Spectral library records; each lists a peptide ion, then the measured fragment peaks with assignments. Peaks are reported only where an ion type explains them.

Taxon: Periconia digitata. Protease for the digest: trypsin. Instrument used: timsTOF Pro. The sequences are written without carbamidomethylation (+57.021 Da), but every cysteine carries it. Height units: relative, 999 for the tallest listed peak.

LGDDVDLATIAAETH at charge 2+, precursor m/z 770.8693
257.126;13 "y2"
383.149;13 "b4-H2O"
386.157;20 "y3"
387.146;33 "internal GDDV"
401.160;64 "b4"
445.154;17 "internal DDVD"
457.201;24 "y4"
472.235;54 "a5"
500.229;78 "b5"
528.237;114 "y5"
615.258;101 "b6"
641.320;70 "y6"
710.333;26 "b7-H2O"
728.334;58 "b7"
742.369;240 "y7"
761.871;30 "precursor-H2O++"
799.378;59 "b8"
813.407;319 "y8"
882.429;23 "b9-H2O"
908.464;16 "y9-H2O"
926.493;129 "y9"
995.502;39 "b10-H2O"
1023.506;21 "y10-H2O"
1041.517;244 "y10"
1140.593;41 "y11"
1255.602;24 "y12"
1540.740;999 "precursor"
ID confidence: 0.99

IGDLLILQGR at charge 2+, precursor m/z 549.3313
232.141;15 "y2"
286.135;148 "b3"
360.196;91 "y3"
371.225;136 "a4"
399.218;202 "b4"
456.254;17 "y4-NH3"
473.278;507 "y4"
484.308;138 "a5"
512.299;176 "b5"
569.338;52 "y5-NH3"
586.363;999 "y5"
597.393;38 "a6"
625.389;58 "b6"
682.419;36 "y6-NH3"
699.447;812 "y6"
812.532;206 "y7"
927.557;253 "y8"
966.571;28 "y9-H2O"
984.579;716 "y9"
1097.657;65 "precursor"
ID confidence: 0.99